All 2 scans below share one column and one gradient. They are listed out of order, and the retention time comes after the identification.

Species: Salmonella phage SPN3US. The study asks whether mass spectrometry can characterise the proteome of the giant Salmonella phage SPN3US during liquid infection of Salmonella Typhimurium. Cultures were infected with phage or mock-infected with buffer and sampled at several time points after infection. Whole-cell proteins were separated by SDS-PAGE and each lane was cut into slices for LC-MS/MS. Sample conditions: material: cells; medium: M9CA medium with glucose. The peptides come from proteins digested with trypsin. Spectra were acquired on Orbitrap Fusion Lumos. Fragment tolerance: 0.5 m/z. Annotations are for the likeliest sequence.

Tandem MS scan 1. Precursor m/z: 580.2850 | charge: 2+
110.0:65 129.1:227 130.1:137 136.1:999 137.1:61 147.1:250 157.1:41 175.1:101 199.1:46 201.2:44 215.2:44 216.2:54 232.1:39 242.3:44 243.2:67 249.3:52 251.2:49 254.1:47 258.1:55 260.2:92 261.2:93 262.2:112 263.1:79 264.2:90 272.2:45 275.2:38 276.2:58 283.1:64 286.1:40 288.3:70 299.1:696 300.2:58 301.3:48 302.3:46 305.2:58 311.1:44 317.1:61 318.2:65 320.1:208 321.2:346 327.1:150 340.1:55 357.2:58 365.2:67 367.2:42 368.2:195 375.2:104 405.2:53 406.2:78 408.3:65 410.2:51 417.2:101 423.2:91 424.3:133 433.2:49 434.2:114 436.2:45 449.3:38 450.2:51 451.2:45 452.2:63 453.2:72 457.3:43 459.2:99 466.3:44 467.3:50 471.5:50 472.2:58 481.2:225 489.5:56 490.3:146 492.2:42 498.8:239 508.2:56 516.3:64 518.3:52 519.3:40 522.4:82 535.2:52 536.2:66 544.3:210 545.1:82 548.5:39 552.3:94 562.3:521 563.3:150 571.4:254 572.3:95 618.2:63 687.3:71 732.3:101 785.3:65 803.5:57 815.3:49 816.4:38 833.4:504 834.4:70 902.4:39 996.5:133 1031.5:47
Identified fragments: 129.1 [y1-18] | 147.1 [y1] | 262.2 [y2] | 299.1 [a2] | 327.1 [b2] | 357.2 [y3-18] | 375.2 [y3] | 410.2 [b3-18] | 417.2 [y7(2+)] | 472.2 [y4-18] | 490.3 [y4] | 571.4 [prec-18(2+)] | 732.3 [y6] | 785.3 [b6] | 833.4 [y7] | 834.4 [y7 M+1] | 996.5 [y8]
Possible sequences:
* YYTNKDLDK	99%
Eluted at 34.3 min

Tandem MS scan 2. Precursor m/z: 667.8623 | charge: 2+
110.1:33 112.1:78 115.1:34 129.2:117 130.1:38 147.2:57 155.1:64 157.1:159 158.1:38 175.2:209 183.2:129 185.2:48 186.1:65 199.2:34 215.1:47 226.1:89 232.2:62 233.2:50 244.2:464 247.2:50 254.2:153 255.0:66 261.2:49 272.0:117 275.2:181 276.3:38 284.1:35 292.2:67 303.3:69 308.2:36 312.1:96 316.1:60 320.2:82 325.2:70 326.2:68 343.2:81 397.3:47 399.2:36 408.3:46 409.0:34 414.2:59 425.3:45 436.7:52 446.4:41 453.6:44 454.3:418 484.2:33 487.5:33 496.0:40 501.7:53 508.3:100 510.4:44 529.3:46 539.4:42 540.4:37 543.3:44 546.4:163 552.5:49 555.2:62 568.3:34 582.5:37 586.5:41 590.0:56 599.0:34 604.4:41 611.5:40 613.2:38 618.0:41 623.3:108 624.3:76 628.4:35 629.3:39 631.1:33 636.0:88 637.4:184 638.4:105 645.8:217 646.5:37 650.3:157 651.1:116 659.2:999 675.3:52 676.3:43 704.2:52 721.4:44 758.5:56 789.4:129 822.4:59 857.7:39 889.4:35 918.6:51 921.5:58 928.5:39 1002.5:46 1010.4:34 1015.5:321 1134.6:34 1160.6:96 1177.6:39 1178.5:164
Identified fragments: 129.2 [a1] | 157.1 [y1-18] | 175.2 [y1] | 215.1 [y2-17] | 232.2 [y2] | 292.2 [a2] | 303.3 [b2-17] | 320.2 [b2] | 399.2 [b3-18] | 446.4 [y4] | 508.3 [y9(2+)] | 529.3 [b4-17] | 546.4 [b4] | 659.2 [prec-18(2+)] | 704.2 [b6] | 789.4 [y7] | 889.4 [b7] | 918.6 [y8] | 1002.5 [b8] | 1015.5 [y9] | 1160.6 [b10] | 1178.5 [y10]
Possible sequences:
* RYPEGTK[Carbamidomethyl]LTGR	90%
Eluted at 36.3 min